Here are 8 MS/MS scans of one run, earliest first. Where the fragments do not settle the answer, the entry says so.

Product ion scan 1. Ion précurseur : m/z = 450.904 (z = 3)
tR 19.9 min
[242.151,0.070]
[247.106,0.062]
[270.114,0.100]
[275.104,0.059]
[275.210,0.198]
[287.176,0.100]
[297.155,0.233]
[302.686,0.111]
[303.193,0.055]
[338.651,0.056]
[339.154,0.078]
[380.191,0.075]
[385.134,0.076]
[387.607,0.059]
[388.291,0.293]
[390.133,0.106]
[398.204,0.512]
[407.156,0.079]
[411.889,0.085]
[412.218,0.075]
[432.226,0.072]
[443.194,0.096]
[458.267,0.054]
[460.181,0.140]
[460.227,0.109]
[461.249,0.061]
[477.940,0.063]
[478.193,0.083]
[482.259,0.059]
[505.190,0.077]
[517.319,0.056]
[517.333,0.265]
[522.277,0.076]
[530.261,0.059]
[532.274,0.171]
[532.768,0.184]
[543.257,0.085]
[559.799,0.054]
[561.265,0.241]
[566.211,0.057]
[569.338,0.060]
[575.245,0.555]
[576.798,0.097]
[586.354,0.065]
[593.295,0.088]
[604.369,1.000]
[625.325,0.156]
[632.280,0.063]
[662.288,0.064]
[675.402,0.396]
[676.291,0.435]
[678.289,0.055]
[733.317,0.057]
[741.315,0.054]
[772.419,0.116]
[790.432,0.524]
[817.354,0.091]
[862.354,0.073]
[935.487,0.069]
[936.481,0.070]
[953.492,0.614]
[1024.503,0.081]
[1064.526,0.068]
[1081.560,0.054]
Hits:
* INSM[+15.9949]VEGSELKK [80%]
Fragment annotation: 275.210 [y2], 287.176 [a3], 297.155 [b3-18], 302.686 [y5(2+)], 388.291 [y3], 398.204 [b4-64], 517.333 [y4], 543.257 [b5-18], 561.265 [b5], 586.354 [y5-18], 604.369 [y5], 772.419 [y7-18], 790.432 [y7]

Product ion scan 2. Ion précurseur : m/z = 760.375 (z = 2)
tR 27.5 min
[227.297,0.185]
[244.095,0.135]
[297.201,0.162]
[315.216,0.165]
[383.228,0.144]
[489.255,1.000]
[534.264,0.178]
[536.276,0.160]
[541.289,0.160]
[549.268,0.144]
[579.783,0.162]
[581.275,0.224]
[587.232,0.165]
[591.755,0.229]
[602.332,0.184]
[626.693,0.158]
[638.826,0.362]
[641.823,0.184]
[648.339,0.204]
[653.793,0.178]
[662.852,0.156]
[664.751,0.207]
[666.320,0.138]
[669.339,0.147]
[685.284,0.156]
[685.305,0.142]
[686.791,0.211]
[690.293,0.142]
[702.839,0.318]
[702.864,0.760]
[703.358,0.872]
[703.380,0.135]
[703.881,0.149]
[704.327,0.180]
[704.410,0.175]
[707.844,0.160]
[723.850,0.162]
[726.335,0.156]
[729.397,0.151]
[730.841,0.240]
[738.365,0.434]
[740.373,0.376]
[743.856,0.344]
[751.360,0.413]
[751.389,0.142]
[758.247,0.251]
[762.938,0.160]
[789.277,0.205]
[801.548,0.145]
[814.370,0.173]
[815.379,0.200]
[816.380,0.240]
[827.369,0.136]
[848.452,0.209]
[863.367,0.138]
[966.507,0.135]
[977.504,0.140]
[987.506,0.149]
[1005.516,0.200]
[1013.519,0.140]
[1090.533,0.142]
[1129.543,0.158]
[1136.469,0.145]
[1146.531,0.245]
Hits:
* DQLADESLESTRR [50%]
Fragment annotation: 244.095 [b2], 489.255 [y8(2+)], 638.826 [y11(2+)], 648.339 [y5], 702.864 [y12(2+)], 751.360 [parent-18(2+)], 848.452 [y7], 977.504 [y8], 1146.531 [y10-17]

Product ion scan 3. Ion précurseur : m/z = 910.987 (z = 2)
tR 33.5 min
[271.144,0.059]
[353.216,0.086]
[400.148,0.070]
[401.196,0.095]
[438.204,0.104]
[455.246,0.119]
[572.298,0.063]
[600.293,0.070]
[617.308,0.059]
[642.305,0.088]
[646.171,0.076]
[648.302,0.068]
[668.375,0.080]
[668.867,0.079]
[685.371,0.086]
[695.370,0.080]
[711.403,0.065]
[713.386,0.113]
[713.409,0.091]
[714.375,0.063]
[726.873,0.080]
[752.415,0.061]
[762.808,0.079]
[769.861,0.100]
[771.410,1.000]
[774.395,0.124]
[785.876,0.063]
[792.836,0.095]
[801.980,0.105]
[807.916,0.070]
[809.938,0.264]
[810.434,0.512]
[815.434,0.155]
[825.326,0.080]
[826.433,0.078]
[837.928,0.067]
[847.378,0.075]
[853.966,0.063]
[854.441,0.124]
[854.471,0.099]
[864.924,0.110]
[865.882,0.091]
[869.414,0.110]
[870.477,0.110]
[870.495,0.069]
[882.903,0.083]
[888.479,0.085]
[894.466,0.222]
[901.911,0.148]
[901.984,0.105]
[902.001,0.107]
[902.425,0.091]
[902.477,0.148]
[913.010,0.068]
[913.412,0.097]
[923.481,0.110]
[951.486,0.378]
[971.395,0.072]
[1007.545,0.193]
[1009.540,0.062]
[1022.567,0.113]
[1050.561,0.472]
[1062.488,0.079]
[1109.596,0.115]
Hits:
* IGSLDNITHVPGGGNK[+114.0429]K [30%]
* IGSLDNITHVPGGGNKK[+114.0429] [5%]
Same sequence; the site is what is uncertain.
Fragment annotation (best match): 353.216 [b4-18], 600.293 [b6], 695.370 [b7-18], 713.386 [b7], 771.410 [y7], 837.928 [b16(2+)], 854.441 [y16(2+)], 870.477 [y8], 901.984 [parent-18(2+)], 902.477 [parent-17(2+)], 951.486 [b9], 1007.545 [y9], 1022.567 [a10], 1050.561 [b10]

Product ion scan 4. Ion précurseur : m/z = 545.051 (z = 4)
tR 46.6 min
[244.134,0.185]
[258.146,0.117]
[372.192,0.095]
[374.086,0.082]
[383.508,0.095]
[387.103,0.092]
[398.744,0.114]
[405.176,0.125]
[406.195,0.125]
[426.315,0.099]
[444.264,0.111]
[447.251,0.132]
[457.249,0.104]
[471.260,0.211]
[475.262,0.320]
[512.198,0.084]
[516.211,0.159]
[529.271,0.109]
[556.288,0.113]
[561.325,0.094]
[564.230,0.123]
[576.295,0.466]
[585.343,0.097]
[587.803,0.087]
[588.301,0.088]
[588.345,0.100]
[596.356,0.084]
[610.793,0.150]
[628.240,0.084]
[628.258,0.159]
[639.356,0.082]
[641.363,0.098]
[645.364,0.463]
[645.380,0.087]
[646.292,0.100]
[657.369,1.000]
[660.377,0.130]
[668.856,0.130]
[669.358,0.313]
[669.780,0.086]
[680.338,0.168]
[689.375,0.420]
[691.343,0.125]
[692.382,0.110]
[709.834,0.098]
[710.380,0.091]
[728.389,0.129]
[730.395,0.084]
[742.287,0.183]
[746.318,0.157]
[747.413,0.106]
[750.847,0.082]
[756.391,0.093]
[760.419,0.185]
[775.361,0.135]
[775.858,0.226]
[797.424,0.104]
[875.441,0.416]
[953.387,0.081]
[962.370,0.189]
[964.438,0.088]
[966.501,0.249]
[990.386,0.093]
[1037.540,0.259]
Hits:
* [+27.9949]-VQSKIGSLDNITHVPGGGNKK [35%]
Fragment annotation: 447.251 [y9(2+)], 471.260 [b4], 641.363 [b6], 657.369 [y7], 668.856 [y13(2+)], 710.380 [b7-18], 728.389 [b7], 797.424 [y16(2+)]

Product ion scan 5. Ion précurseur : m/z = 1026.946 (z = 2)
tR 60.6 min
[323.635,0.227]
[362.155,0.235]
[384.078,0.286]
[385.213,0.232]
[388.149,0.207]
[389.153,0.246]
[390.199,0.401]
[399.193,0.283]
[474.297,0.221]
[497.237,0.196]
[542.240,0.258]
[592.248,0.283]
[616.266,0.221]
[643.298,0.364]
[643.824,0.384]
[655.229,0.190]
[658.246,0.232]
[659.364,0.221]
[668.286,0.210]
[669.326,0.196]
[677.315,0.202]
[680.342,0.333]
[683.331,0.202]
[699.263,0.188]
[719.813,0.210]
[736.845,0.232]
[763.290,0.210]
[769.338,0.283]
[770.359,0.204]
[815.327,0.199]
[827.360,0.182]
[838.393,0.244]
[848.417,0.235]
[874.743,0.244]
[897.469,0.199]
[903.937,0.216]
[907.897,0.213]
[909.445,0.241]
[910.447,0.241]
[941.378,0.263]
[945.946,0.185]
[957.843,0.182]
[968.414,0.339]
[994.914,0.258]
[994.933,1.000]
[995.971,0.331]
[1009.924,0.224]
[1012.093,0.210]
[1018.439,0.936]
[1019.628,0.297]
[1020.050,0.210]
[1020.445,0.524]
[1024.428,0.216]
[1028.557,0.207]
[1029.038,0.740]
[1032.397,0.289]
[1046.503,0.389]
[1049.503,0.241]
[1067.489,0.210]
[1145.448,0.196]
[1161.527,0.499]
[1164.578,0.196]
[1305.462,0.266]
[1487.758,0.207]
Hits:
* Q[-17.0265]EFEVM[+15.9949]EDHAGTYGLGDR [35%]
Fragment annotation: 388.149 [b3], 616.266 [b5], 680.342 [y6], 763.290 [b6], 838.393 [y8], 909.445 [y9], 910.447 [y9 M+1], 994.933 [parent-64(2+)], 1018.439 [parent-17(2+)], 1046.503 [y10], 1161.527 [y11]

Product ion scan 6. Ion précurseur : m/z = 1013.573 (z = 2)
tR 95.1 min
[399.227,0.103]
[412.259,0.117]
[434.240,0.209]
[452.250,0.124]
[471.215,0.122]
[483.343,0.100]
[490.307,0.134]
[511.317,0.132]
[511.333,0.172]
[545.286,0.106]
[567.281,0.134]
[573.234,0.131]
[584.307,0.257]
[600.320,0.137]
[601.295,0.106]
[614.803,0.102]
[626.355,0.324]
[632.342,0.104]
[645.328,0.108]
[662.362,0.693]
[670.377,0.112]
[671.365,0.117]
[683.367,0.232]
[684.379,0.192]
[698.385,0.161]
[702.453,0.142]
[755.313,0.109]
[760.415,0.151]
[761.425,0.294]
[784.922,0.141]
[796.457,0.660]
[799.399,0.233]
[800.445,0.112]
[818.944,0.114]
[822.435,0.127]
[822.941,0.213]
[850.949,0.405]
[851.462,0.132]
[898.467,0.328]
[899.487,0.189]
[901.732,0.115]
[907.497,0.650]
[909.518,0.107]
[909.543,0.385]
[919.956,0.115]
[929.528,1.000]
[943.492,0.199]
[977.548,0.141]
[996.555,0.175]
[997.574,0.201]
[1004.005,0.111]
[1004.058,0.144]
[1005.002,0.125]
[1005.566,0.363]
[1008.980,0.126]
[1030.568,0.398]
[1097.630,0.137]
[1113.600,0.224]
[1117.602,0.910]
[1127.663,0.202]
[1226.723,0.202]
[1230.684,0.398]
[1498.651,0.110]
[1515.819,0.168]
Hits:
* LVIGQN[+0.9840]GILSTPAVSC[+71.0371]IIR [99%]
PTMs: deamidation on N6 and propionamide on C16
Monoisotopic mass: 2025.1292 Da
Stretches of unproven order: L1-V2, P12-A13, S15-R19
Fragment annotation: 511.317 [b5], 626.355 [b6], 645.328 [y5-17], 662.362 [y5], 683.367 [b7], 761.425 [y6], 796.457 [b8], 822.435 [y15(2+)], 822.941 [y15(2+) M+1], 850.949 [y16(2+)], 907.497 [y17(2+)], 909.543 [b9], 929.528 [y8], 996.555 [b10], 1030.568 [y9], 1097.630 [b11], 1117.602 [y10], 1230.684 [y11], 1515.819 [y14]

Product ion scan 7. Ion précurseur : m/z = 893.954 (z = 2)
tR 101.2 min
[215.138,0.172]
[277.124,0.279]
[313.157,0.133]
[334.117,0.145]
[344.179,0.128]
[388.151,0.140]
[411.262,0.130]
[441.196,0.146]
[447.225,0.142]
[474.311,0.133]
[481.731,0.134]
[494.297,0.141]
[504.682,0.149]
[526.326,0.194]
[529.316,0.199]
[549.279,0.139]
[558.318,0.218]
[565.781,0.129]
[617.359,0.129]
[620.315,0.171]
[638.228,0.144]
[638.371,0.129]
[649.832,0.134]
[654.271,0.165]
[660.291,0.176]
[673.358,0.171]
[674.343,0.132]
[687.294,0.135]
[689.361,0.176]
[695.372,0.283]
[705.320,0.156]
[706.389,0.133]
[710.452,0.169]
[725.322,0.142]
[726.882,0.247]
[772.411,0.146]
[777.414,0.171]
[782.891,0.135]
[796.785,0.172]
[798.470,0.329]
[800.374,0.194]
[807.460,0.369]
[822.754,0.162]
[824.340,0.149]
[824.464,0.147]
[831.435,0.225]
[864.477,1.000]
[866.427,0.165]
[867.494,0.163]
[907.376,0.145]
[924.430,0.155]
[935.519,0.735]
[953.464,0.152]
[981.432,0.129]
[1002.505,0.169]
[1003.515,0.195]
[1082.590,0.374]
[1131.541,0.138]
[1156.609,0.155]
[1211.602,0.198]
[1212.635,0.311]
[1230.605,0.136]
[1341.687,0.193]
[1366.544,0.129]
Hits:
* VAEFEEFAGLAESIFK [80%]
Fragment annotation: 447.225 [b4], 494.297 [y4], 687.294 [b6-18], 807.460 [y7], 864.477 [y8], 935.519 [y9], 1082.590 [y10]

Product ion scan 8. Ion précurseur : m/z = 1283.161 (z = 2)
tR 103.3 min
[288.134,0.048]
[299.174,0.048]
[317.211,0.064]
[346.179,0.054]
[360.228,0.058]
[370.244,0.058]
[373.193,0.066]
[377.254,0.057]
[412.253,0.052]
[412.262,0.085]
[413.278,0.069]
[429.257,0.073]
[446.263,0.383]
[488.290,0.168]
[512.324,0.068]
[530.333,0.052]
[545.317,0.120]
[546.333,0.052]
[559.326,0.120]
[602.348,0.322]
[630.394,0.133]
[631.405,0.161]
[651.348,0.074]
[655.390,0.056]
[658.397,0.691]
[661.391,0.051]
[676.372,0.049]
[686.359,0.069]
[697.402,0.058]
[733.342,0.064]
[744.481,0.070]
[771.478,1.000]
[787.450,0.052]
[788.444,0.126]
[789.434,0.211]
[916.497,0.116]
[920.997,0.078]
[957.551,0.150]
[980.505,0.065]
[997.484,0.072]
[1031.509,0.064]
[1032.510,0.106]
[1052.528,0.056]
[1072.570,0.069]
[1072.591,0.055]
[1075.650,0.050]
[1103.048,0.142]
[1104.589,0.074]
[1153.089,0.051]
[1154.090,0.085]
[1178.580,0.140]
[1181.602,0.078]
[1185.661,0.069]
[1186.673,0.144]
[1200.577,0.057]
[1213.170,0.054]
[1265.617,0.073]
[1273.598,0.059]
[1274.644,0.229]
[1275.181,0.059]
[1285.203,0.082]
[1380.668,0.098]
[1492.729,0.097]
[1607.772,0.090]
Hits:
* IFVQGIIWDINSFDQWGVELGK at M+1 [85%]
* IFVQGIIWDIN[+0.9840]SFDQWGVELGK [5%]
The 1 Da shift has two readings: isotope or deamidation.
PTMs: none
Monoisotopic mass: 2563.3111 Da
Stretches of unproven order: I1-V3, G17-V18, E19-K22
Fragment annotation (best match): 299.174 [internal QGI], 360.228 [b3], 412.253 [internal QGII], 446.263 [y4], 488.290 [b4], 545.317 [b5], 602.348 [y6], 630.394 [a6], 658.397 [b6], 771.478 [b7], 788.444 [y7], 916.497 [y8], 957.551 [b8], 1031.509 [y9], 1032.510 [y9 M+1], 1072.591 [b9], 1103.048 [y19(2+)], 1178.580 [y10], 1185.661 [b10], 1186.673 [b10 M+1], 1265.617 [y11], 1492.729 [y13], 1607.772 [y14]

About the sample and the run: Sample from Homo sapiens. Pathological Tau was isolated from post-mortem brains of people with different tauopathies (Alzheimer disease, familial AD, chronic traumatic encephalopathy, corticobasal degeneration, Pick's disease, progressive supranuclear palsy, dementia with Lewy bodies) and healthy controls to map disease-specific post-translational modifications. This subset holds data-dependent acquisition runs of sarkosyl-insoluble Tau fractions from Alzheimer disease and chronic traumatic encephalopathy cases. Experimental condition: material: cerebral cortex; clinical group: Alzheimer disease; extract: sarkosyl-insoluble fraction. Protease: trypsin. Instrument: timsTOF Pro.